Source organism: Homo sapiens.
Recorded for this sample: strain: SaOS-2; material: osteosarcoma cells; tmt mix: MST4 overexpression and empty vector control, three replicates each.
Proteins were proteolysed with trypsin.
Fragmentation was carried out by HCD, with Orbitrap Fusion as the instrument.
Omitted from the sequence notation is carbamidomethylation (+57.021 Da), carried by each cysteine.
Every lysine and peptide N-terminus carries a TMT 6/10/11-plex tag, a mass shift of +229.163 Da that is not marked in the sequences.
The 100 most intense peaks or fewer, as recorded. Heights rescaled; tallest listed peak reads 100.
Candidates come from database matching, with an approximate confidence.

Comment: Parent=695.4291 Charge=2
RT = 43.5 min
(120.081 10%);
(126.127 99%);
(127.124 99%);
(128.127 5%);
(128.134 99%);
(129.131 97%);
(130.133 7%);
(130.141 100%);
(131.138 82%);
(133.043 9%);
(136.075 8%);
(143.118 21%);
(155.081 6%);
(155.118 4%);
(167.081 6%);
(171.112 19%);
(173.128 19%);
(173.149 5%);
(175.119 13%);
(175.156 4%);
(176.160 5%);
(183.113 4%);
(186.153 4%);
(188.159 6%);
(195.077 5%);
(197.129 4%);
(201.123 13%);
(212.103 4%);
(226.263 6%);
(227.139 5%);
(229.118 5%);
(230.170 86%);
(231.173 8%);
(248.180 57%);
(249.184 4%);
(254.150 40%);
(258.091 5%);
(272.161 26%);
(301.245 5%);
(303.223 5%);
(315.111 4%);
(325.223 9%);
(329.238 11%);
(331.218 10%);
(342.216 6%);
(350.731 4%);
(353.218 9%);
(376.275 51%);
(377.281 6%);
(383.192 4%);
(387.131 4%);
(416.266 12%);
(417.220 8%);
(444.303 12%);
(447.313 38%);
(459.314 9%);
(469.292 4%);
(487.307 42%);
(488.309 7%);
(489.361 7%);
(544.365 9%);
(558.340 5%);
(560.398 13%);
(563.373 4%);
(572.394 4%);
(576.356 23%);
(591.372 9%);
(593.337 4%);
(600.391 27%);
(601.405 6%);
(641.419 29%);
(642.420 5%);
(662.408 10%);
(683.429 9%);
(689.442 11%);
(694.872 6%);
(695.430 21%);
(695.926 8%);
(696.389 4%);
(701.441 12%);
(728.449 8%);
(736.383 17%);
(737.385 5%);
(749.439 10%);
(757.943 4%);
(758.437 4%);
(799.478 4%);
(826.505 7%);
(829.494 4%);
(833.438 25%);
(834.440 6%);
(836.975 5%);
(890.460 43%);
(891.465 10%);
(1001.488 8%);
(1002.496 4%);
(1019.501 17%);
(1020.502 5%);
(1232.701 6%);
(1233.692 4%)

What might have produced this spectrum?
TLFASPPAK (prob. 0.99)

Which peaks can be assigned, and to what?
376.275  y1
447.313  y2
544.365  y3
641.419  y4
728.449  y5
799.478  y6
331.218  b1
444.303  b2
591.372  b3
662.408  b4
749.439  b5
303.223  a1
563.373  a3
695.430  precursor++
120.081  imm F
230.170  whole tag
126.127  tag reporter
127.124  tag reporter
128.127  tag reporter
128.134  tag reporter
129.131  tag reporter
130.133  tag reporter
130.141  tag reporter
131.138  tag reporter
231.173  whole tag iso1
377.281  y1 iso1
642.420  y4 iso1
695.926  precursor++ iso1

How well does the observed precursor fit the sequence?
Calc. m/z 695.4289, error +0.2 ppm.

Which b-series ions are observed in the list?
b1, b2, b3, b4 and b5.

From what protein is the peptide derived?
Nuclear envelope pore membrane protein POM 121C (POM121C, A8CG34), residues 91 to 99.

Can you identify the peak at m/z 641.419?
That peak, m/z 641.419, is y4: the last 4 residues (PPAK), charge 1+.